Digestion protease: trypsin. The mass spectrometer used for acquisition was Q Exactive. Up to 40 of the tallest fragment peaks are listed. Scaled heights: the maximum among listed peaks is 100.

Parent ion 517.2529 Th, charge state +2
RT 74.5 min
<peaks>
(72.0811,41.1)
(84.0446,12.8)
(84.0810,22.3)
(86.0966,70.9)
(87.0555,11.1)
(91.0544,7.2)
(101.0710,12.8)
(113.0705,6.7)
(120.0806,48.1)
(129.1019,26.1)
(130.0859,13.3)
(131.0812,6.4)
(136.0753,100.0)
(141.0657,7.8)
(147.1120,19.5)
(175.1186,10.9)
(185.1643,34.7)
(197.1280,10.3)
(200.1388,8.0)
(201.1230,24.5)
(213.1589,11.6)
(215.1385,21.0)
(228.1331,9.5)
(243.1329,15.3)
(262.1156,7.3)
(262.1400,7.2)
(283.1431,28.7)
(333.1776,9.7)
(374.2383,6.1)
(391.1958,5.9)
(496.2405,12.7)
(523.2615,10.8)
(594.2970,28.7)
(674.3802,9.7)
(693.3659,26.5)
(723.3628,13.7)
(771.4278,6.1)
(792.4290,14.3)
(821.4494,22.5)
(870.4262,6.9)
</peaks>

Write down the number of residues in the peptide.
The peptide has 8 residues.

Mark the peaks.
147.1120 = y1 +K; 262.1400 = y2 +D; 333.1776 = y3 +A; 496.2405 = y4 +Y; 723.3628 = y6 +NL; 870.4262 = y7 +F; 129.1019 = y1-H2O; 130.0859 = y1-NH3; 283.1431 = a2; 200.1388 = internal NL-CO; 228.1331 = internal NL; 262.1156 = internal FN; 391.1958 = internal NLY; 84.0810 = K-NH3 immonium; 86.0966 = L/I immonium; 87.0555 = N immonium; 120.0806 = F immonium; 136.0753 = Y immonium

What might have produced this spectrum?
- YFNLYADK (confidence 99%)